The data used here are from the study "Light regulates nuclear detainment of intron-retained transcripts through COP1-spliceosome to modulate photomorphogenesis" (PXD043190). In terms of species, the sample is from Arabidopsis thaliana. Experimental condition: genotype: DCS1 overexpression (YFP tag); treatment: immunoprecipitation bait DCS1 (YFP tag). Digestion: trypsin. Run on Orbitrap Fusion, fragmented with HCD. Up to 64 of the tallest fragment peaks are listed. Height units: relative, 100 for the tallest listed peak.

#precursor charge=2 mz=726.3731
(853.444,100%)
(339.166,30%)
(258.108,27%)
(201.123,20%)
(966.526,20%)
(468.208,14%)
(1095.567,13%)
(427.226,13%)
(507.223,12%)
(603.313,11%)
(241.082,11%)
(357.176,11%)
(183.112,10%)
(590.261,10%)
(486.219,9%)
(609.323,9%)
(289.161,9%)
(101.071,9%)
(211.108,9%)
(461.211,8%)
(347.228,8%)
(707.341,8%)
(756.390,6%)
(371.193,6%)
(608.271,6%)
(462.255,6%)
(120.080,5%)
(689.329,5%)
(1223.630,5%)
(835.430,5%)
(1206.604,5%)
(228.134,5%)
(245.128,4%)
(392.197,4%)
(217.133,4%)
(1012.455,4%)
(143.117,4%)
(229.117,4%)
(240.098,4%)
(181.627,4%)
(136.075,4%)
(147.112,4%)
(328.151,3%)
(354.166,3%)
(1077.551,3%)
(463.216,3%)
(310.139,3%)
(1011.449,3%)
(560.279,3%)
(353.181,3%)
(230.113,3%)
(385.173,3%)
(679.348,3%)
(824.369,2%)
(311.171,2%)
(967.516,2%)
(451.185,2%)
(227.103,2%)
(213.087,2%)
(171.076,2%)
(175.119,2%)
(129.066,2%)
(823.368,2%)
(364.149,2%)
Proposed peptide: EVQELPFFDTVK [99%]
Modifications: none
Chemical formula: C68H102N14O21
Theoretical neutral mass: 1450.7344 Da
Explained intensity: 78%
Cleavages seen: 9 of 11
Peptide ends: one end was not made by the enzyme
Fragment ions: imm(Q) = 101.071 | imm(F) = 120.080 | y1 = 147.112 | a2 = 201.123 | b2-H2O = 211.108 | int(PF-CO) = 217.133 | int(VQ) = 228.134 | b2 = 229.117 | int(QE-CO) = 230.113 | int(QE-H2O) = 240.098 | int(PF) = 245.128 | int(QE) = 258.108 | b3-H2O = 339.166 | y3 = 347.228 | int(QEL-H2O) = 353.181 | b3 = 357.176 | int(FDT) = 364.149 | int(QEL) = 371.193 | int(PFF) = 392.197 | y7 2+ = 427.226 | y4 = 462.255 | int(FDTV) = 463.216 | b4-H2O = 468.208 | b4 = 486.219 | int(PFFD) = 507.223 | y10-H2O 2+ = 603.313 | int(PFFDT) = 608.271 | y5 = 609.323 | int(PFFDTV) = 707.341 | y6 = 756.390 | y7-H2O = 835.430 | y7 = 853.444 | y8 = 966.526 | y9-H2O = 1077.551 | y9 = 1095.567 | y10-NH3 = 1206.604 | y10 = 1223.630